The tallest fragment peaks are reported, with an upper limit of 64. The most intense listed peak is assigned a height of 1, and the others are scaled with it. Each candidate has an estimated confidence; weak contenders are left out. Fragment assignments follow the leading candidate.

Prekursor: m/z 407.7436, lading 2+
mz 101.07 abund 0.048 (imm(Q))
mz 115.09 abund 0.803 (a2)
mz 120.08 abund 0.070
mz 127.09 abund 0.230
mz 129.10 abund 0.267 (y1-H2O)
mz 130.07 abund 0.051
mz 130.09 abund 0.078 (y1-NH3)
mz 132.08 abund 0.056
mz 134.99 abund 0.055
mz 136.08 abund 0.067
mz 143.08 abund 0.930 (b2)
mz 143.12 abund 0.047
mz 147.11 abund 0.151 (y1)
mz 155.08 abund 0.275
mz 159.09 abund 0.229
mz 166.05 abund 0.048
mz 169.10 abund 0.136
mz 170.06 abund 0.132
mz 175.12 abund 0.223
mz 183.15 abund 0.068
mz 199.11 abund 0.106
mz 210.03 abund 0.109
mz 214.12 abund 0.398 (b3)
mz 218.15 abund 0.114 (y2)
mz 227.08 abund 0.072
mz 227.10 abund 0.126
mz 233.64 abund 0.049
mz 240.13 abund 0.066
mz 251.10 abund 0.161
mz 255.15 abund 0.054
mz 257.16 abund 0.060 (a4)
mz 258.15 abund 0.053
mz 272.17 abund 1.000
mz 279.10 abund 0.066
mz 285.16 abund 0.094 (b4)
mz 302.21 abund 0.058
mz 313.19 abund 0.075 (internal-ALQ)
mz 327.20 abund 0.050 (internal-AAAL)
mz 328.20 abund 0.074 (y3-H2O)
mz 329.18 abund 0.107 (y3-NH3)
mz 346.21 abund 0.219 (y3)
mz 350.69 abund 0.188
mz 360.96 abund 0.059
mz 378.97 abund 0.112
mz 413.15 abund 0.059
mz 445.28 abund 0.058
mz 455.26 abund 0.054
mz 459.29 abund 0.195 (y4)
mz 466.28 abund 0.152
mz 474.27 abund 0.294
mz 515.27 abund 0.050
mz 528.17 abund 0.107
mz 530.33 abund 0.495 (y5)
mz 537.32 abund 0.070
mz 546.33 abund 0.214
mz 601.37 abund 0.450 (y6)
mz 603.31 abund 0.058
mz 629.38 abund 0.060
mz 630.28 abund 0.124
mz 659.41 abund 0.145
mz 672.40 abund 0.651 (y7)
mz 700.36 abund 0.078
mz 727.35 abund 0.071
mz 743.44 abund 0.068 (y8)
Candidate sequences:
#1 AAAAALQAK [near certain]
PTMs: none
Molecular formula: C35H63N11O11
Error: +2.2 ppm
Bond coverage: 8 of 8
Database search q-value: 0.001
Protein match: Large ribosomal subunit protein uL4 (RPL4, P36578)
Protein positions: 356-364
Organism: Homo sapiens
Order taken from the database: none

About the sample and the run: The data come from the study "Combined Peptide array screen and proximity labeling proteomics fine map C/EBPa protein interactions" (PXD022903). The sample analysed here came from Homo sapiens. Sample conditions: strain: NB4; material: cells; extract: neutravidin pulldown of biotinylated proteins; method: BioID, label-free DDA, Q Exactive HF-X. Enzymatic digestion was performed using trypsin. Fragmentation type: HCD.